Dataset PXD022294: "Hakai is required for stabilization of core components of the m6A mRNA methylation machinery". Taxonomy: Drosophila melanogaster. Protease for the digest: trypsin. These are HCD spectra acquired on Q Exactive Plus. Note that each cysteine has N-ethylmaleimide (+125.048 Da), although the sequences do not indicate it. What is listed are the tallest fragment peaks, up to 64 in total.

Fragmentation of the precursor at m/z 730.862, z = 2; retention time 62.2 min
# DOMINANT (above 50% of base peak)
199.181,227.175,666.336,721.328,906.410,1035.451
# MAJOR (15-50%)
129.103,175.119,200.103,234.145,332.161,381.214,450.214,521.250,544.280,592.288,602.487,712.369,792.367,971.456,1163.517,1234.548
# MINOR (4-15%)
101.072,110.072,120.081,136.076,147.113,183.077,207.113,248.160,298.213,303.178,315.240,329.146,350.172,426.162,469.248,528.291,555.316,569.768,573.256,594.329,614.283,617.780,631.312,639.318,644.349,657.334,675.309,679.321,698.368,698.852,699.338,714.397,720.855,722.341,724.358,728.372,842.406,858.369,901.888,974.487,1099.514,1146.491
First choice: LLAQENAEAAM[+15.9949]QR (confidence 99%)
Calculated monoisotopic mass: 1459.7089 Da | Explained intensity: 56% | Bonds covered: 11 of 12 | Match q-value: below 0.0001 | Source protein: Chromatin-remodeling ATPase INO80 (Ino80, Q9VDY1) | Protein positions: 472-484 | Taxon: Drosophila melanogaster
Peak assignments: {"imm(Q)": 101.072, "y1": 175.119, "a2": 199.181, "int(AQ)": 200.103, "b2": 227.175, "b3": 298.213, "y2": 303.178, "int(AQE)": 329.146, "y3": 450.214, "y4": 521.250, "y5-CH4SO": 528.291, "b5": 555.316, "y10-H2O^2+": 573.256, "y5": 592.288, "y11^2+": 617.780, "y6-CH4SO": 657.334, "y6": 721.328, "prec-NH3^2+": 722.341, "y7-CH4SO": 728.372, "y7": 792.367, "y8": 906.410, "y9-CH4SO": 971.456, "y9": 1035.451, "y10-CH4SO": 1099.514, "y10-NH3": 1146.491, "y10": 1163.517, "y11": 1234.548}